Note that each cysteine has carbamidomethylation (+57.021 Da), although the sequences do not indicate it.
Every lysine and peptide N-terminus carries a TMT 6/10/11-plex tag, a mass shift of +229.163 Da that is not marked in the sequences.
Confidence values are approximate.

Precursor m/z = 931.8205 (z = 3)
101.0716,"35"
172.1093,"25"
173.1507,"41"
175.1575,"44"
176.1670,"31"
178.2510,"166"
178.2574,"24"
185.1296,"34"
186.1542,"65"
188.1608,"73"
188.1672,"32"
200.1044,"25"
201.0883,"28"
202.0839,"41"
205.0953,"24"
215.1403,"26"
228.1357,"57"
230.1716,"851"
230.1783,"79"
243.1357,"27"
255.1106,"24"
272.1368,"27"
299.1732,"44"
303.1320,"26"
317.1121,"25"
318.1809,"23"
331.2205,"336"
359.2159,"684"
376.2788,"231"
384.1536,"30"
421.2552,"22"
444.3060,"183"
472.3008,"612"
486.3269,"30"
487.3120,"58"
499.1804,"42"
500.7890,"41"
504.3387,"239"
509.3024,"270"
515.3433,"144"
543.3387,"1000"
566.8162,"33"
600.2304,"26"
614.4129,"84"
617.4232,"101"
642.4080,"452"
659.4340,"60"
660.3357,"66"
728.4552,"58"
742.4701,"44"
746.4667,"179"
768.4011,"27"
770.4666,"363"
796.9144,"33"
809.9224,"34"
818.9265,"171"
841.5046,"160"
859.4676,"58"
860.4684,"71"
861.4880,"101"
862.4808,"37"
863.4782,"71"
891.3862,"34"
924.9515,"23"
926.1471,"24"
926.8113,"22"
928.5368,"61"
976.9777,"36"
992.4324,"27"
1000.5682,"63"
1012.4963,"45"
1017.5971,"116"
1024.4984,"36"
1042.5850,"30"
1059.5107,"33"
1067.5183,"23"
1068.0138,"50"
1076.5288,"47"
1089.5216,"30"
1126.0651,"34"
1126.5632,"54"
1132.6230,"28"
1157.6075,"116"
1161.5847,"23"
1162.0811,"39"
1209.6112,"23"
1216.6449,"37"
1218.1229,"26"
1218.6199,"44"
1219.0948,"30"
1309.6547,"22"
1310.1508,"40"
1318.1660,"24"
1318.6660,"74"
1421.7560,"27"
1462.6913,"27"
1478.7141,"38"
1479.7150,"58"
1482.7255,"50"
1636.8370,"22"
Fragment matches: 376.2788 [y1]; 504.3387 [y2]; 617.4232 [y3]; 746.4667 [y4]; 861.4880 [y5]; 1017.5971 [y6]; 509.3024 [y6++]; 1132.6230 [y7]; 566.8162 [y7++]; 1421.7560 [y10]; 768.4011 [y11++]; 1636.8370 [y12]; 818.9265 [y12++]; 976.9777 [y15++]; 1012.4963 [y16++]; 1076.5288 [y17++]; 1126.0651 [y18++]; 1161.5847 [y19++]; 1218.1229 [y20++]; 359.2159 [b1]; 472.3008 [b2]; 543.3387 [b3]; 642.4080 [b4]; 770.4666 [b5]; 841.5046 [b6]; 928.5368 [b7]; 1042.5850 [b8]; 1157.6075 [b9]; 1024.4984 [b17++]; 486.3269 [y2-H2O]; 487.3120 [y2-NH3]; 728.4552 [y4-H2O]; 1000.5682 [y6-NH3]; 500.7890 [y6-NH3++]; 1216.6449 [y8-NH3]; 809.9224 [y12-H2O++]; 924.9515 [y14-NH3++]; 1067.5183 [y17-H2O++]; 1068.0138 [y17-NH3++]; 1209.6112 [y20-NH3++]; 331.2205 [a1]; 444.3060 [a2]; 515.3433 [a3]; 614.4129 [a4]; 742.4701 [a5]; 926.1471 [parent-NH3+++]; 172.1093 [int QA-CO]; 185.1296 [int LA]; 200.1044 [int QA]; 202.0839 [int SN]; 215.1403 [int EI-CO]; 228.1357 [int VQ]; 243.1357 [int EI]; 272.1368 [int DR]; 299.1732 [int AVQ]; 303.1320 [int TNS]; 317.1121 [int SND]; 101.0716 [imm(Q)]; 230.1716 [tag ion]; 1126.5632 [y18++ isotope]; 1162.0811 [y19++ isotope]; 1218.6199 [y20++ isotope]
Rank 1: ELAVQASNDTNSTTDRDEIQK
Reliability: secure, 99%
PTMs: only the fixed ones; Calculated monoisotopic mass: 2792.4194 Da; Error: +7.3 ppm; From protein: Flagellin (Dhaf_4189, B8FTV4); Residues whose order the peaks leave open: S12-T14

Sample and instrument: Material from Desulfitobacterium hafniense DCB-2 was analysed. Recorded for this sample: strain: DCB-2; material: cells; extract: OFF-Gel peptide fraction; fraction: 01. Digestion: trypsin. Data were collected with HCD fragmentation on Orbitrap Fusion Lumos.